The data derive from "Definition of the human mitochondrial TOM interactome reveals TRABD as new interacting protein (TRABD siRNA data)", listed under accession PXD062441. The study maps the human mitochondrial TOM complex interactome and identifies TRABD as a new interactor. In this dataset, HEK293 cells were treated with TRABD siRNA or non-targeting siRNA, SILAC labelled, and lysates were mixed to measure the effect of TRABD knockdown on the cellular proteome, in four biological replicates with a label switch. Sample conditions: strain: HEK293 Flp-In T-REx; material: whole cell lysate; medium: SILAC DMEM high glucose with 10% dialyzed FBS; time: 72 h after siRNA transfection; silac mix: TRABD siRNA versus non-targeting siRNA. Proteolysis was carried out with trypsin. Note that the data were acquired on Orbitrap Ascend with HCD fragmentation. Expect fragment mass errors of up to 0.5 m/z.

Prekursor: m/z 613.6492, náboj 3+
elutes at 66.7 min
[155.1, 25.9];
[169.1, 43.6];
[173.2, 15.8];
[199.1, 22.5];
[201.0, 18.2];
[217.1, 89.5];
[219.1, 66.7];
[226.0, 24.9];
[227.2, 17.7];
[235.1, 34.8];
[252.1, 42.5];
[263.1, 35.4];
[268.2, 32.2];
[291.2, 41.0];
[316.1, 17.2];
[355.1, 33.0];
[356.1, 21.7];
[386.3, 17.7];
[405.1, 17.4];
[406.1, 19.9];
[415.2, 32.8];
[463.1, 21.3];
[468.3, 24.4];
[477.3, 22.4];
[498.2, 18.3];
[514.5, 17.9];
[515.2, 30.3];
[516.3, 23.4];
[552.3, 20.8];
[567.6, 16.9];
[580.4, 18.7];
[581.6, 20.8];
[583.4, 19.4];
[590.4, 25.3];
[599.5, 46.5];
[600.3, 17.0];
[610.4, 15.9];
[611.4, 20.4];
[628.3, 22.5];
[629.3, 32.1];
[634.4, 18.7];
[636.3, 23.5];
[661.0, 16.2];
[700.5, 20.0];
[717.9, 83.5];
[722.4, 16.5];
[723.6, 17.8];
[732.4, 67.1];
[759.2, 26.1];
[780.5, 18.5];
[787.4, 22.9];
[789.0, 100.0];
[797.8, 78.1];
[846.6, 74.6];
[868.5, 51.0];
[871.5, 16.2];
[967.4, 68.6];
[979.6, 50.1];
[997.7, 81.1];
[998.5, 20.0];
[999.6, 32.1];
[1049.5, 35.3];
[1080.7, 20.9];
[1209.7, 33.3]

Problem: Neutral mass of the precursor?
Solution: First m/z − 1.00728, then × 3: 1837.926 Da.

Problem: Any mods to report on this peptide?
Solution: Affirmative: carbamidomethylation on C3, a heavy SILAC label on K14 and a heavy SILAC label on K15.

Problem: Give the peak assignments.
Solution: 155.1 -> y1 +K[Label:13C(6)15N(2)]; 291.2 -> y2 +K[Label:13C(6)15N(2)]; 406.1 -> y3 +D; 477.3 -> y4 +A; 590.4 -> y5 +I; 868.5 -> y7 +DY; 967.4 -> y8 +V; 1080.7 -> y9 +I; 1209.7 -> y10 +E; 797.8 -> y13^2+ +C[Carbamidomethyl]PQ; 405.1 -> b3 +LMC[Carbamidomethyl]; 759.2 -> b6 +PQE; 217.1 -> a2

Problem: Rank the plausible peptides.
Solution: LMC[Carbamidomethyl]PQEIVDYIADK[Label:13C(6)15N(2)]K[Label:13C(6)15N(2)] (prob. 0.99)

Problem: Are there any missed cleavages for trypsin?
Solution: No.

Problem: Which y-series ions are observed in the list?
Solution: y1, y2, y3, y4, y5, y7, y8, y9, y10 and y13.

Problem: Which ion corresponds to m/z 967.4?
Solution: The m/z 967.4 peak is y8, meaning the last 8 residues (VDYIADKK), charge 1+.